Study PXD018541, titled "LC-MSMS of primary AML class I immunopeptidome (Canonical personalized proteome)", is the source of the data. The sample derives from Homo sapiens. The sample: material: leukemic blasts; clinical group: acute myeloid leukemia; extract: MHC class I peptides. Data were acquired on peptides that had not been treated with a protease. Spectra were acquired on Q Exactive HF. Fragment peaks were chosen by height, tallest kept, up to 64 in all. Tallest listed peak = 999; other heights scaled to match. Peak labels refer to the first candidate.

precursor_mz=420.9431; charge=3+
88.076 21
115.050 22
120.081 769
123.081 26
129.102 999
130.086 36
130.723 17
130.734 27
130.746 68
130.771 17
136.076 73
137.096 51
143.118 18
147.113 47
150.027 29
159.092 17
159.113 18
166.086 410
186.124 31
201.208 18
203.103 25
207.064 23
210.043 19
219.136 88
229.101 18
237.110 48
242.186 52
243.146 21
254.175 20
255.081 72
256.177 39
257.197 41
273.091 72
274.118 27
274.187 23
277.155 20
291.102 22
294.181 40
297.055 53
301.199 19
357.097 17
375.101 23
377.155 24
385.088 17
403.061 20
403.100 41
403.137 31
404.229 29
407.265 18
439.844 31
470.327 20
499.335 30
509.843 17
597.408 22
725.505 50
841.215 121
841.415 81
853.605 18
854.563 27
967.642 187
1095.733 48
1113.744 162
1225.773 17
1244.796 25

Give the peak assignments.
b2 115.05
F immonium 120.08
y1 166.09
b4(2+) 186.12
b3 243.15
y2-17 277.16
y2 294.18
y3 407.27
b5 499.34
y8(2+) 509.84
b8 854.56
b9 967.64
b10 1095.73

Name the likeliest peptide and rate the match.
GGKKKKQVLKF
How sure: 0.99